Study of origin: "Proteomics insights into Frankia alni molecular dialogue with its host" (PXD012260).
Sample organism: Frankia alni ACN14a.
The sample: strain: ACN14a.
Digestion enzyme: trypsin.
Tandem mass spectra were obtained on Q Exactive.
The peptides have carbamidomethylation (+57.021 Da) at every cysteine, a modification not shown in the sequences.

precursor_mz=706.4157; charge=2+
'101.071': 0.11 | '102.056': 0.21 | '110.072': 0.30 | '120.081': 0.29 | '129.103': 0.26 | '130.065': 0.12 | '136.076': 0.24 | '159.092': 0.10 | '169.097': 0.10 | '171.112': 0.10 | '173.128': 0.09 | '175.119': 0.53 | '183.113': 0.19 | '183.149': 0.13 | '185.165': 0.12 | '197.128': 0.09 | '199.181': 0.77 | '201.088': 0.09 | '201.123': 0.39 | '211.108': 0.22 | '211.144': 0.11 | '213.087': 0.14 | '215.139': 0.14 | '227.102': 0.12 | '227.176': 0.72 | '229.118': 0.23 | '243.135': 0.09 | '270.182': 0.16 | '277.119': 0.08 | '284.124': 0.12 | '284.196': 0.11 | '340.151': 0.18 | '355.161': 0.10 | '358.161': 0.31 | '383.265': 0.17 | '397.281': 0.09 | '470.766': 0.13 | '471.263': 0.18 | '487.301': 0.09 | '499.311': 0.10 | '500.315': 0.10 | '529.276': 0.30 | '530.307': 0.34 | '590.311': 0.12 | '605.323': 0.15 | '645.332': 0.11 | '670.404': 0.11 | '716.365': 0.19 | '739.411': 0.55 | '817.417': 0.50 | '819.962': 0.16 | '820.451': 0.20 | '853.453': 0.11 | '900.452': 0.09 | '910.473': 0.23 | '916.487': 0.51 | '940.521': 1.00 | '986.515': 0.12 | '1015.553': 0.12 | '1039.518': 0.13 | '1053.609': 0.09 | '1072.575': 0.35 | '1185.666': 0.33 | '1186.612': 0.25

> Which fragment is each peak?
* 175.119 = y1
* 530.307 = y5
* 645.332 = y6
* 716.365 = y7
* 817.417 = y8
* 916.487 = y9
* 1015.553 = y10
* 1072.575 = y11
* 1185.666 = y12
* 227.176 = b2
* 397.281 = b4
* 199.181 = a2
* 270.182 = int LGV
* 284.196 = int ILG
* 383.265 = int ILGV
* 101.071 = Q immonium

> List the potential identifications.
1) IILGVVTADAGQVR - secure, 99%
Probable co-eluting peptide: ILFEGNPLPAEGR, 2+, precursor 706.88. Ions: y5 529.276, y7 739.411, y8 853.453, y9 910.473, y10 1039.518